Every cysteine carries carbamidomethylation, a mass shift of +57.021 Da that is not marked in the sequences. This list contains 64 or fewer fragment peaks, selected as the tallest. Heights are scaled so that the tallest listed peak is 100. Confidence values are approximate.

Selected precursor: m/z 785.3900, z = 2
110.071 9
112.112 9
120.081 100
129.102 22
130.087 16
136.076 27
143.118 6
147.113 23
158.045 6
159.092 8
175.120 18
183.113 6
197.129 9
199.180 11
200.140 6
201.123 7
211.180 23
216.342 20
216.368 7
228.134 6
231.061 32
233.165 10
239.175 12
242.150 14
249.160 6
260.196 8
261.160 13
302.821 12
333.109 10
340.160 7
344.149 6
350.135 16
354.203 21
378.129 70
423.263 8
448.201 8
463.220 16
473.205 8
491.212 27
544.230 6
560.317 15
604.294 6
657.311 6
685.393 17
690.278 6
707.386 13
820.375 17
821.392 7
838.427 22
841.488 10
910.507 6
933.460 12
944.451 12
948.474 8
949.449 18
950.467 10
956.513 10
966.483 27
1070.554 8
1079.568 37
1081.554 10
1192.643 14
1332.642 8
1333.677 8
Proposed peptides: {"N(+0.98)DFLIQMFHYIK": "98%"}
Modified residues: deamidation on N1 | Monoisotopic mass: 1568.7697 Da | Explained intensity: 62% | Bonds covered: 10 of 11 | Source protein: Aspartoacylase (Aspa, Q8R3P0) | Residues: 132-143 | Organism: Mus musculus | Order not fixed by the main ion series: N1-D2
Annotation:
110.071 9 H immonium
112.112 9 n/a
120.081 100 F immonium
129.102 22 y1-H2O
130.087 16 y1-NH3
136.076 27 Y immonium
143.118 6 n/a
147.113 23 y1
158.045 6 n/a
159.092 8 n/a
175.120 18 n/a
183.113 6 n/a
197.129 9 n/a
199.180 11 n/a
200.140 6 n/a
201.123 7 n/a
211.180 23 n/a
216.342 20 n/a
216.368 7 n/a
228.134 6 n/a
231.061 32 b2
233.165 10 FL-CO internal
239.175 12 n/a
242.150 14 IQ internal
249.160 6 n/a
260.196 8 y2
261.160 13 FL internal
302.821 12 n/a
333.109 10 n/a
340.160 7 n/a
344.149 6 n/a
350.135 16 a3
354.203 21 n/a
378.129 70 b3
423.263 8 y3
448.201 8 FHY internal
463.220 16 a4
473.205 8 b4-H2O
491.212 27 b4
544.230 6 QMFH internal
560.317 15 y4
604.294 6 b5
657.311 6 n/a
685.393 17 n/a
690.278 6 n/a
707.386 13 y5
820.375 17 n/a
821.392 7 y6-NH3
838.427 22 y6
841.488 10 n/a
910.507 6 n/a
933.460 12 n/a
944.451 12 n/a
948.474 8 n/a
949.449 18 y7-NH3
950.467 10 n/a
956.513 10 n/a
966.483 27 y7
1070.554 8 n/a
1079.568 37 y8
1081.554 10 n/a
1192.643 14 y9
1332.642 8 n/a
1333.677 8 n/a

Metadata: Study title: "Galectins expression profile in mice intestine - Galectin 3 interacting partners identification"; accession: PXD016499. Species sampled: Mus musculus. Recorded for this sample: strain: C57BL/6; material: jejunum enterocytes. The proteins had been digested by trypsin. Fragment ions were generated by HCD.